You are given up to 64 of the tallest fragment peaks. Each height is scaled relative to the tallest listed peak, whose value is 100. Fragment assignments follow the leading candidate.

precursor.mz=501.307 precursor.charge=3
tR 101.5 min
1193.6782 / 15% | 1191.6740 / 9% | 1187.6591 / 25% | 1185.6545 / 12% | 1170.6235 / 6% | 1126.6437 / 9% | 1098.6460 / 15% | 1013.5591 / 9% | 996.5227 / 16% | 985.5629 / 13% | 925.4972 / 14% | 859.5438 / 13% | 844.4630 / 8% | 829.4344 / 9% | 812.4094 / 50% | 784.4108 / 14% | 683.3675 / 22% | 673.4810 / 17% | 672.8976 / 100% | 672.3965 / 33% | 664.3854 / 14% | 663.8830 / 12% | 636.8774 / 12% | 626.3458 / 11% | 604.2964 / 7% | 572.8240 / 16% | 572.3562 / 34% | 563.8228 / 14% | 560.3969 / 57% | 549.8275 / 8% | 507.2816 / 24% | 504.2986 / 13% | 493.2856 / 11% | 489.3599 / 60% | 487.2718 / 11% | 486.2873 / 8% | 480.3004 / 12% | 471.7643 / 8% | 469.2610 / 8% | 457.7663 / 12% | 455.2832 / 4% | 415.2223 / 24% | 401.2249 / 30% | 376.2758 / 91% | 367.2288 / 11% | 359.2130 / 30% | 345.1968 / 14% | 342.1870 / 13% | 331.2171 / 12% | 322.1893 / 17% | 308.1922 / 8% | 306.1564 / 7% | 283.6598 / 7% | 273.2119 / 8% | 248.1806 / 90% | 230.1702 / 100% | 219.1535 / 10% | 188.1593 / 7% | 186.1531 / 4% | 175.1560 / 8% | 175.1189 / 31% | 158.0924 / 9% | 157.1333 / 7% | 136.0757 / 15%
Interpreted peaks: cleaved tag 230.1702 | b3²⁺ 322.1893 | a1 331.2171 | b4-NH3²⁺ 342.1870 | b1 359.2130 | y1 376.2758 | b5²⁺ 415.2223 | b2-H2O 469.2610 | b6²⁺ 471.7643 | b2 487.2718 | y2 489.3599 | b7²⁺ 507.2816 | y3 560.3969 | b8²⁺ 563.8228 | y8²⁺ 572.3562 | b3-NH3 626.3458 | y4 673.4810 | b4-NH3 683.3675 | b5-NH3 812.4094 | b5 829.4344 | y6 859.5438 | b6-NH3 925.4972 | a7 985.5629 | b7-NH3 996.5227 | b7 1013.5591 | a8 1098.6460 | b8 1126.6437
Proposed peptides:
1. (tmt)-EQRGELAIK(tmt): 65%
2. (tmt)-EQRGELALK(tmt): 30%
Leucine and isoleucine cannot be told apart here.

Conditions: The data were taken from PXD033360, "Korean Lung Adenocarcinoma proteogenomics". The specimen is from Homo sapiens. Experimental condition: material: lung tissue; clinical group: never-smoker lung adenocarcinoma without EGFR or ALK alteration; extract: tryptic peptides, high-pH reversed-phase fraction, global proteome; fraction: 11. Enzyme: trypsin. Setup: Q Exactive, HCD.